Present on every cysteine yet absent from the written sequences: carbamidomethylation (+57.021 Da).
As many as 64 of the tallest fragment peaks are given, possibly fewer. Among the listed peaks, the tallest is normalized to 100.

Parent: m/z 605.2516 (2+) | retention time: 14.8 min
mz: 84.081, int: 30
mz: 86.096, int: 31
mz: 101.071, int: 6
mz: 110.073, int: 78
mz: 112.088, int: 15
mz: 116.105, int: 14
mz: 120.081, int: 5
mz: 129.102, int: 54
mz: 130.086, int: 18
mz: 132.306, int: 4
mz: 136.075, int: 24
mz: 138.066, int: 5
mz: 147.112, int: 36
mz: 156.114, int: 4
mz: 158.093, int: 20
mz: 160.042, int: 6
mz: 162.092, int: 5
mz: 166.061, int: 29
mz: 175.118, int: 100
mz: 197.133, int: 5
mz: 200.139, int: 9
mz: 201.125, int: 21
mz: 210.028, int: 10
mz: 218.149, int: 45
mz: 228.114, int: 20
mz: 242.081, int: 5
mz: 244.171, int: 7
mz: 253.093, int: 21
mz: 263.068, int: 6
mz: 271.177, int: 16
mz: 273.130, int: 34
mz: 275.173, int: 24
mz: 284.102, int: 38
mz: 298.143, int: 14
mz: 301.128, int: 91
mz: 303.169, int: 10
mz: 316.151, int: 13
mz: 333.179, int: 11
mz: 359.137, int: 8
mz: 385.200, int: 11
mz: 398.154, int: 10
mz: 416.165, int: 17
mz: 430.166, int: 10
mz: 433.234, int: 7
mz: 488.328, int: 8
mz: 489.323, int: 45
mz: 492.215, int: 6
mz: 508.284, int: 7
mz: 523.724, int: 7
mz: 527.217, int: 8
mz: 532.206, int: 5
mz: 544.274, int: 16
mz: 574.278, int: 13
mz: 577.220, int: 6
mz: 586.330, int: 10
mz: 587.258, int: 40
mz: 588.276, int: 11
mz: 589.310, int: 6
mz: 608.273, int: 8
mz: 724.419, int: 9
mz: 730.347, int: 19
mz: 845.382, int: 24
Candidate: YHDWGAM[Oxidation]DAK, 99%
PTMs: oxidation on M7
Chemical formula: C53H72N14O17S
Explained intensity: 45%
Backbone bonds with an ion: 6 of 9
Source protein: Gamma-crystallin A (Cryga, P04345)
Species: Mus musculus
Neutral mass: 1208.489 Da
Order taken from the database: D3-W4, G5-M7
What each peak is:
301.128 → b2
110.073 → immonium H
129.102 → y1-H2O
218.149 → y2
147.112 → y1
273.130 → a2
84.081 → immonium K-NH3
845.382 → y8-CH4SO
136.075 → immonium Y
201.125 → y2-NH3
130.086 → y1-NH3
544.274 → y6-CH4SO
316.151 → y3-NH3
333.179 → y3
430.166 → b7-H2O²⁺
200.139 → y2-H2O
359.137 → int DWG
608.273 → y6
523.724 → y9²⁺
532.206 → b9²⁺

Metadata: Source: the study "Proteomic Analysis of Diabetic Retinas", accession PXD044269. The sample was obtained from Mus musculus. The sample: strain: C57BL/6J; material: retina; extract: global proteome (no glycan enrichment). Protease: trypsin. Acquisition instrument: LTQ Orbitrap Velos.